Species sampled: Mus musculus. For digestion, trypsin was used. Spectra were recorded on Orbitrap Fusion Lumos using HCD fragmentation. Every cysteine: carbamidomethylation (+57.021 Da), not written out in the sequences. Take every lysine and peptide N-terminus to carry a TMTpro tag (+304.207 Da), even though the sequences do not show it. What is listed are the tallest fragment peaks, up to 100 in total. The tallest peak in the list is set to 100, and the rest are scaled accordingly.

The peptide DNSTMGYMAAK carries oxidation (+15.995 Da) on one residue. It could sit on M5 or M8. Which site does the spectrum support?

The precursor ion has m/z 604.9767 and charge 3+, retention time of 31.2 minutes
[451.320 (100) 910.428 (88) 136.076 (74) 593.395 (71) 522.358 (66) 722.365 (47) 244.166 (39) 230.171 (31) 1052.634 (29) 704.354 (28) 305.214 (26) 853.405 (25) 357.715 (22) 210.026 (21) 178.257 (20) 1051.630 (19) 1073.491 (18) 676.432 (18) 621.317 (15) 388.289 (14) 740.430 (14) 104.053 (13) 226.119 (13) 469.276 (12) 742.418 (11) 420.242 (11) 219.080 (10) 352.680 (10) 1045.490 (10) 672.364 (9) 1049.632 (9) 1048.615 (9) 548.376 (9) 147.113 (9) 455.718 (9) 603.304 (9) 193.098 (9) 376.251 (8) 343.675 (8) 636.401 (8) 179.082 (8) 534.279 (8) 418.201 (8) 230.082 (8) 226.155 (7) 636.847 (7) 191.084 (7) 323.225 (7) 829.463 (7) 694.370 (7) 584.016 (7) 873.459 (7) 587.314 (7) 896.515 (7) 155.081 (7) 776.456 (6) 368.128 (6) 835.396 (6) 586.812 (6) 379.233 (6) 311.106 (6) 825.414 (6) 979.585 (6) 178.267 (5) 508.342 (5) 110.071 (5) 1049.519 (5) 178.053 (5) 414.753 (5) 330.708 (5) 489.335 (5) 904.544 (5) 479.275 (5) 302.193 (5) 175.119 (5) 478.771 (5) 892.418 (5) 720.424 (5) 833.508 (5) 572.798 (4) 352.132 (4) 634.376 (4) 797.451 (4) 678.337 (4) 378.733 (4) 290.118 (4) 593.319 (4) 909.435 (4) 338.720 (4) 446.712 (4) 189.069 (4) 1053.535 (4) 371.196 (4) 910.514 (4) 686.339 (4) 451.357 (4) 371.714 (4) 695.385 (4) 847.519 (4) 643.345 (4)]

Ion(s) b5 at 853.405, b6 at 910.428 and b7 at 1073.491: match for M8, no match for M5. The modification is assigned to M8: DNSTMGYM(+15.99)AAK.

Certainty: almost certain, 99%
What each peak is: 451.320 is y1, 910.428 is b6, 136.076 is immonium Y, 593.395 is y3, 522.358 is y2, 722.365 is b4, 704.354 is b4-H2O, 305.214 is tag ion, 853.405 is b5, 1073.491 is b7, 676.432 is y4-CH4SO, 621.317 is b3, 740.430 is y4, 104.053 is immonium M, 420.242 is b1, 219.080 is M(+15.99)A internal, 1045.490 is a7, 603.304 is b3-H2O, 191.084 is M(+15.99)A-CO internal, 694.370 is a4, 896.515 is y6-CH4SO, 368.128 is GYM(+15.99) internal, 835.396 is b5-H2O, 311.106 is YM(+15.99) internal, 825.414 is a5, 892.418 is b6-H2O, 352.132 is MGY internal, 290.118 is TMG internal, 593.319 is a3, 189.069 is MG internal